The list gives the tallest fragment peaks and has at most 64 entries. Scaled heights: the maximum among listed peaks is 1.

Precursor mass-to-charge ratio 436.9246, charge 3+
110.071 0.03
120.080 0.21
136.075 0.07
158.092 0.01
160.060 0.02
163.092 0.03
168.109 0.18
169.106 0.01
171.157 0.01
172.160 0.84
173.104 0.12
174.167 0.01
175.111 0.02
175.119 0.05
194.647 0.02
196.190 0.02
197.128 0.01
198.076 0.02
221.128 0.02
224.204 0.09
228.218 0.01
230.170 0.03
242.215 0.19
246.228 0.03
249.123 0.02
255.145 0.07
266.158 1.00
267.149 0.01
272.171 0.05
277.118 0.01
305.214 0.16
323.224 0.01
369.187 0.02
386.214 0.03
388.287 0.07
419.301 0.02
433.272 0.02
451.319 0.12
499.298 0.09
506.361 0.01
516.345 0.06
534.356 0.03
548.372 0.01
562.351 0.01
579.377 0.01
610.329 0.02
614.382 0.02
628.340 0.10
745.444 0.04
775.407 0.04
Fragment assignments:
120.08 Imm-F
158.09 y1-NH3
175.12 y1
255.15 y2-NH3
272.17 y2
305.21 whole tag
369.19 y3-NH3
386.21 y3
499.30 y4
506.36 a2
516.35 b2-H2O
534.36 b2
610.33 y5-H2O
628.34 y5
775.41 y6
Interpretation: K(+304.21)TFEINPR - 60%; alternatively (+304.21)-KTFEINPR - 40%
These differ only in where the modification sits.
Protein: Endoplasmin (Hsp90b1, P08113)
Position in protein: 683-690
Species: Mus musculus
Neutral mass: 1307.752 Da

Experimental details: The sample was sourced from Mus musculus. Experimental condition: material: chondrocytes; extract: total protein (unenriched); fraction: 02. Enzyme: trypsin. Tandem mass spectra were obtained on Orbitrap Fusion Lumos.